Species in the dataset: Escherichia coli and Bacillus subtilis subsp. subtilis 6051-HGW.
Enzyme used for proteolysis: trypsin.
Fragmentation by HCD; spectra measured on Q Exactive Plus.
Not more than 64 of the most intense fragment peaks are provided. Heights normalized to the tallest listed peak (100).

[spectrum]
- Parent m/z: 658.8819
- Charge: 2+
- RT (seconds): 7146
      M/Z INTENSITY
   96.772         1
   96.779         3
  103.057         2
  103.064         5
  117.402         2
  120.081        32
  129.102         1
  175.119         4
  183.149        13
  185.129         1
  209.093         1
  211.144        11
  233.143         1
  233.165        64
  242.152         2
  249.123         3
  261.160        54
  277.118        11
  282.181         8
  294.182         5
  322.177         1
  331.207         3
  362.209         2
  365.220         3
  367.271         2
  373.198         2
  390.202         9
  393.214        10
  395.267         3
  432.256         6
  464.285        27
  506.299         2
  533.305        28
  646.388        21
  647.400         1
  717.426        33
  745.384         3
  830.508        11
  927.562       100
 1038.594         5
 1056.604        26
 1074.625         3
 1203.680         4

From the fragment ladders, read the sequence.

With m/z 658.8819 and charge 2+, the precursor has a neutral mass of 1315.749 Da.

Stepping through the y ions from the C-terminus, beginning from water plus a proton (19.018):
y1 175.119: +156.101 = R
y? 331.207: +156.088 = a gap that fits R, or G + V (order open)
y? 432.256: +101.049 = T
y? 533.305: +101.049 = T
y? 646.388: +113.083 = L/I
y? 717.426: +71.038 = A
y? 830.508: +113.082 = L/I
y? 927.562: +97.054 = P
y? 1056.604: +129.042 = E
y? 1203.680: +147.076 = F
Last y -> MH+ (whole peptide): 113.08 = L/I

b-ion ladder, read starting at the N-terminus, from a single proton (1.007):
b2 261.160: +260.153 = a gap that fits F + L/I (order open)
b3 390.202: +129.042 = E

Sequence with mass gaps: LFEPLALTT<156.088>R. L stands for leucine or isoleucine, which have the same mass.

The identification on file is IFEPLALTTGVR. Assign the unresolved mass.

156.088 Da is GV, whose residues add up to 156.090.
Peptide mass: 1315.750 Da (calculated).

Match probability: 99%
Peak assignments: {"175.119": "y1", "331.207": "y3", "432.256": "y4", "533.305": "y5", "646.388": "y6", "717.426": "y7", "830.508": "y8", "927.562": "y9", "464.285": "y9++", "1056.604": "y10", "1203.680": "y11", "261.160": "b2", "390.202": "b3", "1038.594": "y10-H2O", "233.165": "a2", "362.209": "a3", "183.149": "PL-CO internal", "185.129": "LA internal", "211.144": "PL internal", "249.123": "FE-CO internal", "277.118": "FE internal", "282.181": "PLA internal", "395.267": "PLAL internal", "120.081": "immonium F"}